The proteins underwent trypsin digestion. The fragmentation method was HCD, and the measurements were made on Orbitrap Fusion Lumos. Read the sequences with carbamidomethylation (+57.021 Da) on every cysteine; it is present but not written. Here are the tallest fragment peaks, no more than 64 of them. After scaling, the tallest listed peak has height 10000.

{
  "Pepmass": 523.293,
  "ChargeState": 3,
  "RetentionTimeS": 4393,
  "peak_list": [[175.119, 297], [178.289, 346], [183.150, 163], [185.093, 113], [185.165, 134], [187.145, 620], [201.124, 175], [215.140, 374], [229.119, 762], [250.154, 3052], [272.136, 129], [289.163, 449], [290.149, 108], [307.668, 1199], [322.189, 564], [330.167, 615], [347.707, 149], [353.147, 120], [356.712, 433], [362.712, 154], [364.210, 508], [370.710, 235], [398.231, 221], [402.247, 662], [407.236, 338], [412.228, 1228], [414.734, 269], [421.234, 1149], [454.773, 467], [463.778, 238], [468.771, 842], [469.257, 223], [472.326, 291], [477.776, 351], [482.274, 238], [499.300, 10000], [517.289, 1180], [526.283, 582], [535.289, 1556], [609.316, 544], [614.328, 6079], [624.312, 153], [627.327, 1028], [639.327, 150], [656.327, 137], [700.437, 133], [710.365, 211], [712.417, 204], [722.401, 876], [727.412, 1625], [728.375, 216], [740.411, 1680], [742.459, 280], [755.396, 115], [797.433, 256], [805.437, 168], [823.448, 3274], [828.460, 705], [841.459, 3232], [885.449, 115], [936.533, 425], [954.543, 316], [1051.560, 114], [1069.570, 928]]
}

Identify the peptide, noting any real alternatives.
1. ALHFGTLTIDPINR (99%)

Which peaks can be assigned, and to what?
y1 +R 175.119 | y2 +N 289.163 | y3 +I 402.247 | y4 +P 499.300 | y4^2 250.154 | y5 +D 614.328 | y5^2 307.668 | y6 +I 727.412 | y6^2 364.210 | y7 +T 828.460 | y7^2 414.734 | b3 +ALH 322.189 | b4 +F 469.257 | b5 +G 526.283 | b6 +T 627.327 | b7 +L 740.411 | b7^2 370.710 | b8 +T 841.459 | b8^2 421.234 | b9 +I 954.543 | b9^2 477.776 | b10 +D 1069.570 | b10^2 535.289 | y2-17 272.136 | y4-17 482.274 | b6-18 609.316 | b7-18 722.401 | b8-18 823.448 | b8-18^2 412.228 | b9-18 936.533 | b9-18^2 468.771 | b10-18 1051.560 | a7 712.417 | p-18^3 517.289 | TL-28 internal 187.145 | ID-28 internal 201.124 | TL internal 215.140 | ID internal 229.119 | TID internal 330.167

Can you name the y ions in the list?
y1, y2, y3, y4, y5, y6 and y7.

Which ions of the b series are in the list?
b3, b4, b5, b6, b7, b8, b9 and b10.

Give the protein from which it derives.
Transcriptional regulatory protein RstA (rstA, P52108), residues 138 to 151.

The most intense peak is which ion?
The signal at m/z 499.300 corresponds to y4, namely the last 4 residues (PINR), charge 1+.